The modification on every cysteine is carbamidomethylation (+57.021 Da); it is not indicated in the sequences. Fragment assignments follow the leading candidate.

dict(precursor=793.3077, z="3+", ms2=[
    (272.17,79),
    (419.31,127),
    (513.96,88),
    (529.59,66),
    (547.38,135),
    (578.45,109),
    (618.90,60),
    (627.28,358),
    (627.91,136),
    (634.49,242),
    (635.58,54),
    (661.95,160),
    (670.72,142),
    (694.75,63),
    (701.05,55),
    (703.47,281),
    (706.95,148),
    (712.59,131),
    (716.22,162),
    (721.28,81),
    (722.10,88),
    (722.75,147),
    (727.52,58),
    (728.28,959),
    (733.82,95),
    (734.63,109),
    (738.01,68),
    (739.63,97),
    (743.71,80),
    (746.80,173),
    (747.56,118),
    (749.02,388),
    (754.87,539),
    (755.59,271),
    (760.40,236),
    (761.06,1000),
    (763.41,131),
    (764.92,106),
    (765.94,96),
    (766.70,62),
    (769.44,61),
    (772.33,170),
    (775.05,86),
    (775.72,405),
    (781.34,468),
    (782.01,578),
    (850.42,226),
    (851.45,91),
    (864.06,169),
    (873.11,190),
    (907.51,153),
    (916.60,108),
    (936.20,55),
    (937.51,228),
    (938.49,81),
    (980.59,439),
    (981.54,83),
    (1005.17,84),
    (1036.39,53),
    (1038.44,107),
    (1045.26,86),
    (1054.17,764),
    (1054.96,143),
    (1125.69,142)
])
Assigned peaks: 761.06 = parent-H3PO4+++; 1054.17 = b18++; 980.59 = b17++; 775.72 = y14++; 627.28 = b9++; 634.49 = y6; 937.51 = y9; 850.42 = y8; 873.11 = b14++; 864.06 = b14-H2O++; 661.95 = b10-H2O++; 907.51 = b15-H2O++; 1125.69 = y11; 627.91 = y12++; 547.38 = y5; 763.41 = y7; 419.31 = y3; 578.45 = b9-H3PO4++; 916.60 = b15++; 1038.44 = y10; 764.92 = b12++; 851.45 = y8 isotope; 513.96 = b8-H3PO4++; 1005.17 = b18-H3PO4++; 721.28 = b11++; 938.49 = y9 isotope; 272.17 = y2; 618.90 = y12-H2O++; 635.58 = y6 isotope
Likeliest peptide: NM(+15.99)S(+79.97)RRSS(+79.97)EESTSSESGAFPR (confidence 0.35); or NM(+15.99)SRRS(+79.97)S(+79.97)EESTSSESGAFPR (confidence 0.30); or NM(+15.99)S(+79.97)RRS(+79.97)SEESTSSESGAFPR (confidence 0.30)
Too few site-determining ions to place the modification firmly.
Neutral mass: 2376.901 Da

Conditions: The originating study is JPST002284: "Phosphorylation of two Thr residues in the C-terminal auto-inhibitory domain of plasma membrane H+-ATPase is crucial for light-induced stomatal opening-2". The sample was obtained from Arabidopsis thaliana. Conditions of this sample: material: guard cell protoplasts; extract: phosphopeptide enrichment (HAMMOC titania). Protease: trypsin. The experiment used LTQ Orbitrap as its mass spectrometer. Fragment masses are of low resolution, good to about 0.5 m/z.